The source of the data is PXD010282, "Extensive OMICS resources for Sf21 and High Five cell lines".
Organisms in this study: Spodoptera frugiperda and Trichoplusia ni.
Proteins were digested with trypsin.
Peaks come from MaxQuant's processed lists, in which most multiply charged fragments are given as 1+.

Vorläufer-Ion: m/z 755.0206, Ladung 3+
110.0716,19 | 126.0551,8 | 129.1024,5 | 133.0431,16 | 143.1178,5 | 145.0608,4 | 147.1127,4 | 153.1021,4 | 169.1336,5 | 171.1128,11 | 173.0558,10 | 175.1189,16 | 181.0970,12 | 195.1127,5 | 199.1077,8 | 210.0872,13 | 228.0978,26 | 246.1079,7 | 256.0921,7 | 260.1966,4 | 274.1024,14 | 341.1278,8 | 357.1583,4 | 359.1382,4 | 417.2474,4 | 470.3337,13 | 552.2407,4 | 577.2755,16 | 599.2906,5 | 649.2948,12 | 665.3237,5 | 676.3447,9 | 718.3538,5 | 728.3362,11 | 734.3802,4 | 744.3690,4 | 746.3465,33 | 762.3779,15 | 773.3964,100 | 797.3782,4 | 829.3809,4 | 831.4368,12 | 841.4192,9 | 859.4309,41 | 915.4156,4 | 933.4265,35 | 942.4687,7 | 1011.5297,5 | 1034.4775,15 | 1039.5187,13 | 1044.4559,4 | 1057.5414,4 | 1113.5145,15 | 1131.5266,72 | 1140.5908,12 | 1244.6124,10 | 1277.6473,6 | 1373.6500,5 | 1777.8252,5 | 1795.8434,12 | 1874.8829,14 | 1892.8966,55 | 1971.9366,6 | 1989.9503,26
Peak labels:
ion	m/z
y6	773.3964
y9	1131.5266
y16	1892.8966
y7	933.4265
y17	1989.9503
imm H	110.0716
y4	577.2755
imm C(cam)	133.0431
y1	175.1189
y8	1034.4775
y9-H2O	1113.5145
b3	274.1024
y16-H2O	1874.8829
int(PPSHTE)	649.2948
int(TP-H2O)	181.0970
y15	1795.8434
int(TP-CO)	171.1128
b2	173.0558
y10	1244.6124
y5	676.3447
int(TP)	199.1077
int(PTC(cam)-H2O)	341.1278
a3	246.1079
b3-H2O	256.0921
y17-H2O	1971.9366
int(PSHTEL)	665.3237
int(PP)	195.1127
y11	1373.6500
y15-H2O	1777.8252
int(PTC(cam))	359.1382
int(C(cam)PV)	357.1583
y13-H2O^2	797.3782
y3	417.2474
y7-H2O	915.4156
a2	145.0608
int(PSHTE)	552.2407
First choice: DGTPPPSHTELPTC(cam)PVC(cam)LER [firm]
Modified residues: carbamidomethylation on C14 and carbamidomethylation on C17
Cleavages seen: 14 of 19
Order not fixed by the main ion series: D1-G2, P6-T9, L18-E19